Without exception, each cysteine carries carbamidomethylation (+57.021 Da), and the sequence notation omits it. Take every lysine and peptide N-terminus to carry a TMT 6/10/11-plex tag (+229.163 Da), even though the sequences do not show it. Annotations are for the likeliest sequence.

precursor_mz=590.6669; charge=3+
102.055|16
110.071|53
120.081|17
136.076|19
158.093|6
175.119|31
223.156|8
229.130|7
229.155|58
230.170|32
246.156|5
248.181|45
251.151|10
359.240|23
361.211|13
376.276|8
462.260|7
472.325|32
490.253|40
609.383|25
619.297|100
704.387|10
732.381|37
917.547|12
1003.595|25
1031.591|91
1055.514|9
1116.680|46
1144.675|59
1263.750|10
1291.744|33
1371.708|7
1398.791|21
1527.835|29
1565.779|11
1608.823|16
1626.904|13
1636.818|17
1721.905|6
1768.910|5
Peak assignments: 102.055: immonium E; 120.081: immonium F; 136.076: immonium Y; 229.155: y(2); 230.170: whole tag; 917.547: b(4); 1003.595: a(5); 1031.591: b(5); 1116.680: a(6); 1144.675: b(6); 1263.750: a(7); 1291.744: b(7)
Assignment: SKENNIFYSPI
Est. probability: 99%
Could also be: none in contention
Mods: only the fixed ones | Monoisotopic mass: 1768.9765 Da | Mass error: +1.3 ppm | Bond coverage: 5 of 10 | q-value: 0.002 | Measured neutral mass: 1768.979 Da

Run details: Species of origin: Homo sapiens. Recorded for this sample: material: esophageal biopsy; multiplexed: Barrett's esophagus, paired adjacent normal and non-Barrett's control biopsies. Enzymatic digestion was performed using trypsin. What were the spectra measured on? Q Exactive HF-X. The peak lists were processed by MaxQuant, which moves fragments of known charge to their 1+ m/z.